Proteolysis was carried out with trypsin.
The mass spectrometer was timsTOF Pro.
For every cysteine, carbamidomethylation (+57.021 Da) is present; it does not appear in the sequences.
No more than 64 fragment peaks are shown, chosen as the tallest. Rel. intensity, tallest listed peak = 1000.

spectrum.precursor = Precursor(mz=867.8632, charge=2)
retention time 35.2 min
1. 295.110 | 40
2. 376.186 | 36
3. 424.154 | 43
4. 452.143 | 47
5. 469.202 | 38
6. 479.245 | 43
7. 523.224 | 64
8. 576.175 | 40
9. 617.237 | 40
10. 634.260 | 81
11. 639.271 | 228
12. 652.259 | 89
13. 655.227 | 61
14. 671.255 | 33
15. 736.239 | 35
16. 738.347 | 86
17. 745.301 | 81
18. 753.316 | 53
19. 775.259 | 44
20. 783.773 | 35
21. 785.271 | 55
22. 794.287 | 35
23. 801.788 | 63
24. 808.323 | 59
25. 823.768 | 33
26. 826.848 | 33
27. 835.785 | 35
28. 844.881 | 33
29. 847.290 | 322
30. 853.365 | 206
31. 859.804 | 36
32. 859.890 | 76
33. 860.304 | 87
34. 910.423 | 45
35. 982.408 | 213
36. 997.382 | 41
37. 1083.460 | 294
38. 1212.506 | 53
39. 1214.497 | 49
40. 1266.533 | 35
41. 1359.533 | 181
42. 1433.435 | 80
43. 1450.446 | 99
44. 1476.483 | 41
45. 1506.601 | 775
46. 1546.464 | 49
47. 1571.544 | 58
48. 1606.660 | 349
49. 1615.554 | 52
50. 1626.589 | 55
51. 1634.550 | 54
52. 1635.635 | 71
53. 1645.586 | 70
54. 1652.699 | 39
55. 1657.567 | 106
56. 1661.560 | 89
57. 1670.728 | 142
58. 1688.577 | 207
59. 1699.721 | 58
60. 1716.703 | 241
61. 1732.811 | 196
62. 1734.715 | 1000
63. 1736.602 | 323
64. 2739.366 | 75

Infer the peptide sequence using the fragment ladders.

Taking the precursor at m/z 867.8632 with its charge of 2+, we get a neutral mass of 1733.712 Da.

y fragments, read from the C-terminus, starting with one water and one proton (19.018):
y 479.245: +460.227 = a gap of unknown composition
y 639.271: +160.026 = C(+57.02)
y 738.347: +99.076 = V
y 853.365: +115.018 = D
y 982.408: +129.043 = E
y 1083.460: +101.052 = T
y 1212.506: +129.046 = E
y 1359.533: +147.027 = M(+15.99)
y 1506.601: +147.068 = F
y 1635.635: +129.034 = E
Taking the last y ion from MH+ leaves 99.08 = V

b series, N-terminal end first, starting from the mass of a proton (1.007):
b 376.186: +375.179 = a gap of unknown composition
b 523.224: +147.038 = M(+15.99)
b 652.259: +129.035 = E
b 753.316: +101.057 = T
b 997.382: +244.066 = a gap that fits D + E (order open)

Result: VEFM(+15.99)ETEDVC<460.227>, incomplete where a mass is shown.

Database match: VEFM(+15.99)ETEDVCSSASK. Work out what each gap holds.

460.227: SSASK, 460.228 by calculation
The whole peptide comes to 1733.712 Da, against 1733.712 measured.

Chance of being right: 99%
Peak labels: 376.186 (b3), 424.154 (int(EFM(+15.99))), 479.245 (y5), 523.224 (b4), 634.260 (b5-H2O), 639.271 (y6), 652.259 (b5), 738.347 (y7), 745.301 (y13-NH3++), 753.316 (b6), 853.365 (y8), 982.408 (y9), 997.382 (b8), 1083.460 (y10), 1212.506 (y11), 1359.533 (y12), 1506.601 (y13), 1635.635 (y14), 1734.715 (prec)